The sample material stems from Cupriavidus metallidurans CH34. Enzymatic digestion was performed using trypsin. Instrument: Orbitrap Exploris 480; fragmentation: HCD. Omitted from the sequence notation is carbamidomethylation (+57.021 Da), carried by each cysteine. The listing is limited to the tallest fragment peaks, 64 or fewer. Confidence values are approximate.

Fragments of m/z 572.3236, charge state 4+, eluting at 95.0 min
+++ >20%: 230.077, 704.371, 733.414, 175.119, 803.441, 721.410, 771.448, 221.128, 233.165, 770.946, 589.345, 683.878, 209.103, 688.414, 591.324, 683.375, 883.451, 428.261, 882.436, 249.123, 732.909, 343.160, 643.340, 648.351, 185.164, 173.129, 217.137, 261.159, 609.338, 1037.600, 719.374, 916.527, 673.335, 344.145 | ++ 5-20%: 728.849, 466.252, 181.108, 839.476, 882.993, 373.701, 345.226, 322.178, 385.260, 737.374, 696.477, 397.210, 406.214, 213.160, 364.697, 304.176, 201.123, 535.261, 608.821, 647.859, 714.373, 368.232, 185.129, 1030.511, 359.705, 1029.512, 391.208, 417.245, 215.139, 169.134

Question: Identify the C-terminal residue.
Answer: R, arginine.

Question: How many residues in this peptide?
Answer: Residue count: 20.

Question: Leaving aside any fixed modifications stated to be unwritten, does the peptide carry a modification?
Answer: No modification to report.

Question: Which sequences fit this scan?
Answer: HALSISHVTFRPILAPEIER
Certainty: secure
Could also be: none

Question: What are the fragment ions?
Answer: y(1)+ = 175.119, y(12)++ = 721.410, y(13)++ isotope = 771.448, y(13)++ = 770.946, b(2)+ = 209.103, b(6)-H2O+ = 591.324, y(5)+ = 643.340, b(6)+ = 609.338, y(9)+ = 1037.600, a(2)+ = 181.108, y(14)++ = 839.476, y(15)++ = 882.993, b(7)++ = 373.701, y(5)++ = 322.178, b(7)-H2O++ = 364.697, b(3)-H2O+ = 304.176, y(6)+ = 714.373, b(4)-H2O+ = 391.208, y(3)+ = 417.245
Likely interfering peptide: IFYALEAMGK, charge 2, m/z 571.80; its peaks: b(2)+ = 261.159, y(4)+ = 406.214, y(7)+ = 719.374, y(8)+ = 882.436, y(9)+ = 1029.512